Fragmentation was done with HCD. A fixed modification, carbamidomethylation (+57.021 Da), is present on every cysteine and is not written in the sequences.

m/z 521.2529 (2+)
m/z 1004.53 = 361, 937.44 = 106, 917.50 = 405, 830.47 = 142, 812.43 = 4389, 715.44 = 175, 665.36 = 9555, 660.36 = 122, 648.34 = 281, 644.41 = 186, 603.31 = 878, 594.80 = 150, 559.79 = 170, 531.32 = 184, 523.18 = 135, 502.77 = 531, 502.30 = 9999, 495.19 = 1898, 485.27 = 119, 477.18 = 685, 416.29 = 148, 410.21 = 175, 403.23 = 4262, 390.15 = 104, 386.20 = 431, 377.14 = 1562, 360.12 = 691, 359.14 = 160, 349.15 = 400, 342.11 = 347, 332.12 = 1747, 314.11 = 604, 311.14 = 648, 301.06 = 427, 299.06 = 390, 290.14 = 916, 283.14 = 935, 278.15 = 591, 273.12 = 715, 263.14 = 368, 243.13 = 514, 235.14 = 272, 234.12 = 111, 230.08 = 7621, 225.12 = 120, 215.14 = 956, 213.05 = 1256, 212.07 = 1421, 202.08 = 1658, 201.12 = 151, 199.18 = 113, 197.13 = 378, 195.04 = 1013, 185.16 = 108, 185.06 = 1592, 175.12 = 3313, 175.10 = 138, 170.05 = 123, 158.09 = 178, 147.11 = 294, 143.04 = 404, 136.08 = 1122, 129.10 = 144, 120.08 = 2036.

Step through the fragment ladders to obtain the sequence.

Neutral precursor mass: 1040.491 Da, from m/z 521.2529 at charge 2+.

From a start of water plus a proton (19.018), the y ions read from the C-terminal end:
y1 175.12: +156.10 = R
y2 290.14: +115.02 = D
y3 403.23: +113.09 = L/I
y4 502.30: +99.07 = V
y5 665.36: +163.06 = Y
y6 812.43: +147.07 = F
From the last y ion up to MH+: 229.07 = a mass that would fit D + N

The b series is read from the N-terminus and starts from a proton (1.007):
b2 230.08: +229.07 = a mass that would fit D + N
b3 377.14: +147.06 = F

Reading, N- to C-terminus: <229.07>FYVLDR (unresolved stretches are given as masses). Read L as L or I.

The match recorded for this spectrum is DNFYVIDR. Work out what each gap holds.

229.07 = DN (calculated 229.070)
The peptide's calculated mass is 1040.493 Da.

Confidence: 99%
Assignments: 120.08 = imm F, 136.08 = imm Y, 158.09 = y1-NH3, 175.12 = y1, 202.08 = a2, 212.07 = b2-H2O, 213.05 = b2-NH3, 230.08 = b2, 235.14 = int YV-CO, 263.14 = int YV, 273.12 = y2-NH3, 283.14 = int FY-CO, 290.14 = y2, 311.14 = int FY, 349.15 = a3, 359.14 = b3-H2O, 360.12 = b3-NH3, 377.14 = b3, 386.20 = y3-NH3, 403.23 = y3, 410.21 = int FYV, 485.27 = y4-NH3, 502.30 = y4, 523.18 = b4-NH3, 648.34 = y5-NH3, 665.36 = y5, 812.43 = y6